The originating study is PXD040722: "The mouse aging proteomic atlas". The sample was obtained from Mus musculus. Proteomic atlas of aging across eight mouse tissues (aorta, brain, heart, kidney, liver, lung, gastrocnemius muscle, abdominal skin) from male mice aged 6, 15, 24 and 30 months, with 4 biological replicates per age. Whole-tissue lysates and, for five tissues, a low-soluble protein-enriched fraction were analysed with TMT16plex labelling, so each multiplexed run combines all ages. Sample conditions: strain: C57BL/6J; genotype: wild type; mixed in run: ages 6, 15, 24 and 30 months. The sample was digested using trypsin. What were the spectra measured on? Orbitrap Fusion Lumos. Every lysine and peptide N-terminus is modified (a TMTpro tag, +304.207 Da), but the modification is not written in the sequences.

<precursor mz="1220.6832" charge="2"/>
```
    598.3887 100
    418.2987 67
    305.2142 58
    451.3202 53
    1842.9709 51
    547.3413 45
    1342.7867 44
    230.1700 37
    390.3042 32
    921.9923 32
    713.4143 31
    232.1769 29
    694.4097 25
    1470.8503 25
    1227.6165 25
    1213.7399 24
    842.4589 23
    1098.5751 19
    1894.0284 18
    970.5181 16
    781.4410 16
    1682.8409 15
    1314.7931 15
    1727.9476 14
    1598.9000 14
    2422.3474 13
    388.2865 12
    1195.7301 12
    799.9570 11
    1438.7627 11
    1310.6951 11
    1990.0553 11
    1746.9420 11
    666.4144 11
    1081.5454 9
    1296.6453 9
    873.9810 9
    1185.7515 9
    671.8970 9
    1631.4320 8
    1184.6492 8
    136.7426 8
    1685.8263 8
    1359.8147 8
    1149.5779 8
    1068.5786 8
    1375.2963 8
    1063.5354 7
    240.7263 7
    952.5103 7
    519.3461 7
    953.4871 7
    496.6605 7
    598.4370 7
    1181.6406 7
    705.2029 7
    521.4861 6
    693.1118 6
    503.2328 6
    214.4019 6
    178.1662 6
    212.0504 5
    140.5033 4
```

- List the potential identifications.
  {"IEFSKEQQEDFK": "99%"}

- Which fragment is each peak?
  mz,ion
451.3202,y1
598.3887,y2
713.4143,y3
842.4589,y4
970.5181,y5
1098.5751,y6
1227.6165,y7
1746.9420,y9
873.9810,y9(2+)
1894.0284,y10
418.2987,b1
547.3413,b2
694.4097,b3
781.4410,b4
1213.7399,b5
1342.7867,b6
671.8970,b6(2+)
1470.8503,b7
1598.9000,b8
799.9570,b8(2+)
1727.9476,b9
1842.9709,b10
921.9923,b10(2+)
1990.0553,b11
952.5103,y5-18
953.4871,y5-17
1081.5454,y6-17
1195.7301,b5-18
390.3042,a1
519.3461,a2
666.4144,a3
1185.7515,a5
1314.7931,a6
305.2142,cleaved tag

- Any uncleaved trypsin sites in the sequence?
  Yes: after K5 (1 in all).